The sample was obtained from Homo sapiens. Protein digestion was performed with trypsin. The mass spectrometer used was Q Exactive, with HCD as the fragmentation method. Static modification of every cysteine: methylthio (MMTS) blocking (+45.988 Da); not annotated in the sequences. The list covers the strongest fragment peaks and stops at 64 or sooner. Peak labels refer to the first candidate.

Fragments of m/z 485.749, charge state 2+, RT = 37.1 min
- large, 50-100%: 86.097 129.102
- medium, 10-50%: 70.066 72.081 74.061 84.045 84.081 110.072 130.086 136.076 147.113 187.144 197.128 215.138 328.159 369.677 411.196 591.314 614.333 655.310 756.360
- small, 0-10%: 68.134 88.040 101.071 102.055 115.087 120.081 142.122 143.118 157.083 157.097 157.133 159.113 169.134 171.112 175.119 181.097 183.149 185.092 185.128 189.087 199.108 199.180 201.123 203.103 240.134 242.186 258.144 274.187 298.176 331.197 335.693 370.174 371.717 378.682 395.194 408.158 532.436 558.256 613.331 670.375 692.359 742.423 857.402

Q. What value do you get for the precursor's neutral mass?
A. The expression (m/z − 1.00728) × 2 evaluates to 969.483 Da.

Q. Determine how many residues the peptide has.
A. The peptide is 8 residues long.

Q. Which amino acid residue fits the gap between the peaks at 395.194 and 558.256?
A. A residue mass of 163.063, that of tyrosine (Y), matches the observed gap of 163.062.

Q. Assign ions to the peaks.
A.
mz,ion
147.11,y1 +K
395.19,y3 +M(ox)T
558.26,y4 +Y
655.31,y5 +P
328.16,y5²⁺
756.36,y6 +T
378.68,y6²⁺
857.40,y7 +T
215.14,b2 +IT
129.10,y1-H2O
130.09,y1-NH3
331.20,y3-CH4SO
591.31,y5-CH4SO
692.36,y6-CH4SO
369.68,y6-H2O²⁺
197.13,b2-H2O
298.18,b3-H2O
187.14,a2
171.11,int TP-CO
181.10,int TP-H2O
185.09,int TT-H2O
199.11,int TP
203.10,int TT
408.16,int PYM(ox)
70.07,imm P
74.06,imm T
84.08,imm K-NH3
86.10,imm L/I
136.08,imm Y

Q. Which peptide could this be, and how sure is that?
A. ITTPYM(ox)TK
Chance of being right: 99%
Alternatives: none found

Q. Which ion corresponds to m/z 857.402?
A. The annotation at m/z 857.402 is y7, which stands for the last 7 residues (TTPYMTK), charge 1+.

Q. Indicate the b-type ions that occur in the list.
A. b2.

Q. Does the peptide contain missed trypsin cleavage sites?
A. No missed cleavages.